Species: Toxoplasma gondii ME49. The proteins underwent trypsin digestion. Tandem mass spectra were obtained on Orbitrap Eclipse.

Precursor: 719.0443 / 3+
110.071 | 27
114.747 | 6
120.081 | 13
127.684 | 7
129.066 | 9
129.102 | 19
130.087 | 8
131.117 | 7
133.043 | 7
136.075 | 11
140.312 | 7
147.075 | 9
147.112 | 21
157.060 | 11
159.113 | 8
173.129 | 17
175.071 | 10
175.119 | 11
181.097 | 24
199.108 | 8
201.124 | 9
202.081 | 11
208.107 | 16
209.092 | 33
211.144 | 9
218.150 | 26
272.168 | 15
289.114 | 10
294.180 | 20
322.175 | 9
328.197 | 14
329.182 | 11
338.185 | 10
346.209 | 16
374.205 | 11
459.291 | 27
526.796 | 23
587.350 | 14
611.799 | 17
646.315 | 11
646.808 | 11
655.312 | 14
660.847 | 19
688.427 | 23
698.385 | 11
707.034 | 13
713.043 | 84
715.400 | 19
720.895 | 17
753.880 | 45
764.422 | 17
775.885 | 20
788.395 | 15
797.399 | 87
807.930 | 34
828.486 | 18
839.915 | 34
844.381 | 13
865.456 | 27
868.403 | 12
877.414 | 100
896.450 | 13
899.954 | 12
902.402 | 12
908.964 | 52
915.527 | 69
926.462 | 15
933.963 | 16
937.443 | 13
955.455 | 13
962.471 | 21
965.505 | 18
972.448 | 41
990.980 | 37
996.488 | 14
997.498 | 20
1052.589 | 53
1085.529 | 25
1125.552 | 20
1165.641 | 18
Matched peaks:
ion	m/z
immonium H	110.071
immonium F	120.081
y1-H2O	129.102
y1-NH3	130.087
int SS-CO	147.075
y1	147.112
int SS-H2O	157.060
int SS	175.071
y2-NH3	201.124
b2-H2O	208.107
b2-NH3	209.092
int PL	211.144
y2	218.150
y5^2	294.180
b3-NH3	322.175
y3-H2O	328.197
y3-NH3	329.182
int LHS	338.185
y3	346.209
y4	459.291
y9^2	526.796
y5	587.350
b11-H2O^2	611.799
b12-H2O^2	655.312
y6-NH3	698.385
prec-H2O^3	713.043
y6	715.400
y12^2	720.895
y13^2	764.422
b14-H2O^2	775.885
y14^2	807.930
y7	828.486
b15-H2O^2	839.915
b8-H2O	844.381
y15^2	865.456
b16-H2O^2	896.450
y16-H2O^2	899.954
y16^2	908.964
y8	915.527
y17^2	965.505
b9-H2O	972.448
b18-NH3^2	996.488
y9	1052.589
b10-H2O	1085.529
Best hit: QPLSDSSFQLHSLQQLQAK - very high, 99%
PTMs: none; Molecular formula: C94H151N27O31; Monoisotopic mass: 2154.1069 Da; Bonds covered: 15 of 18; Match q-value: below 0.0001; Protein: Uncharacterized protein (TGME49_207370, S8GKV7); Taxon: Toxoplasma gondii; Observed mass: 2154.111 Da